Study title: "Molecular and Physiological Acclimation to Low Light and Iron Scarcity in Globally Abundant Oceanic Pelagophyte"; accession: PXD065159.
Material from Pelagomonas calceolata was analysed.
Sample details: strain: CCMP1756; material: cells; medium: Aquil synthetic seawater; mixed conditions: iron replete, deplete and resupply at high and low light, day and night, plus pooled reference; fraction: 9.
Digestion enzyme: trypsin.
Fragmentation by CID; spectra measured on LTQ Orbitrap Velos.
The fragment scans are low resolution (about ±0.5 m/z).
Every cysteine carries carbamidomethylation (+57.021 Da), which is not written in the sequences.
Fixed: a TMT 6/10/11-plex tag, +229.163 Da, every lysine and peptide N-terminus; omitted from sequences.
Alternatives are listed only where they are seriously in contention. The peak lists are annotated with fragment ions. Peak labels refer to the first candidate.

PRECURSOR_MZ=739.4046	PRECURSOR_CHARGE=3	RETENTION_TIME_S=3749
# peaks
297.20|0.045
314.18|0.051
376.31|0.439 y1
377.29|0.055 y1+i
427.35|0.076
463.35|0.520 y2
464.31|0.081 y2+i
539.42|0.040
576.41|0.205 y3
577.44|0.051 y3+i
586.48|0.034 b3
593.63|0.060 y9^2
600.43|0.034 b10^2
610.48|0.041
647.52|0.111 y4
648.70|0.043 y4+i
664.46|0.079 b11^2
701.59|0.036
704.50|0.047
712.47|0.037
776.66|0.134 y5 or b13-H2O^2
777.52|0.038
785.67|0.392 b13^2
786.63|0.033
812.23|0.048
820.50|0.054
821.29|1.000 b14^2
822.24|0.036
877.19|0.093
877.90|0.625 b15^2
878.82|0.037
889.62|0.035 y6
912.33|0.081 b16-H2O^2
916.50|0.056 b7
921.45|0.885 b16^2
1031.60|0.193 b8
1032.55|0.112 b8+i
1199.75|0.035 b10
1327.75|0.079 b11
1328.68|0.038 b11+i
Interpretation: GLWDGSADPAQLEALSK
Probability: 0.99
Monoisotopic mass: 2215.1890 Da | Error: +1.3 ppm | Backbone bonds with an ion: 9 of 16 | Taxon: Pelagomonas calceolata | Order not shown by the fragments: G1-W3, D4-A7, P9-A10, L12-E13